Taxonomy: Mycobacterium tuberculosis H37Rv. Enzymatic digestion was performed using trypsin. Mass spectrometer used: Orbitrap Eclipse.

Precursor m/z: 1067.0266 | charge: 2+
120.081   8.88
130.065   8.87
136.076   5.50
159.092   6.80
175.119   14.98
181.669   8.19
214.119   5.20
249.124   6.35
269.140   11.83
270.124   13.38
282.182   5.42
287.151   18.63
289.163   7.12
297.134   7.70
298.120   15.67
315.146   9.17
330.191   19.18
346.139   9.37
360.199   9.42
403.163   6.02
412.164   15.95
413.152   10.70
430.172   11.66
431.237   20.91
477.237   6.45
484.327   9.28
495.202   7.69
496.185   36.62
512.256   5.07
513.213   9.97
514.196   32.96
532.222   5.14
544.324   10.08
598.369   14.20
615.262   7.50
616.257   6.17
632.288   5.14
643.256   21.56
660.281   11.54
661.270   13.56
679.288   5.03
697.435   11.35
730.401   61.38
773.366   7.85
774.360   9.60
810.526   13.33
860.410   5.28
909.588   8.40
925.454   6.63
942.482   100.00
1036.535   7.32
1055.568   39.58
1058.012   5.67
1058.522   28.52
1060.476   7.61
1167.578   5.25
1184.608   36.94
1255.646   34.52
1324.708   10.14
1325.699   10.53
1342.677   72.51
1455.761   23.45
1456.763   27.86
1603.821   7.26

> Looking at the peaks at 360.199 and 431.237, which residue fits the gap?
The spacing of 71.038 matches alanine (A), whose residue mass is 71.037.

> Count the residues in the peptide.
Peptide length = 18 residues.

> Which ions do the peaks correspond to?
m/z 175.119: y1 +R
m/z 289.163: y2 +N
m/z 360.199: y3 +A
m/z 431.237: y4 +A
m/z 544.324: y5 +L
m/z 730.401: y6 +W
m/z 942.482: y8 +PD
m/z 1055.568: y9 +L
m/z 1184.608: y10 +E
m/z 1255.646: y11 +A
m/z 1342.677: y12 +S
m/z 1455.761: y13 +L
m/z 315.146: b2 +QW
m/z 430.172: b3 +D
m/z 925.454: y8-NH3
m/z 1167.578: y10-NH3
m/z 297.134: b2-H2O
m/z 298.120: b2-NH3
m/z 412.164: b3-H2O
m/z 513.213: b4-H2O
m/z 514.196: b4-NH3
m/z 660.281: b5-H2O
m/z 773.366: b6-H2O
m/z 1060.476: b9-H2O
m/z 287.151: a2
m/z 1058.012: p-H2O 2+
m/z 1058.522: p-NH3 2+
m/z 249.124: int. TF
m/z 403.163: int. WDT
m/z 477.237: int. DTFL
m/z 120.081: Imm-F
m/z 159.092: Imm-W
m/z 1456.763: y13 13C

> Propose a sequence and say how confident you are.
  QWDTFLSAELPDWLAANR [confident]

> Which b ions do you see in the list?
b2 and b3.

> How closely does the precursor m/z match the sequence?
A theoretical m/z of 1067.0236 puts the error at +2.8 ppm.

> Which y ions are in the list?
y1, y2, y3, y4, y5, y6, y8, y9, y10, y11, y12 and y13.

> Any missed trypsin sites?
No site was missed.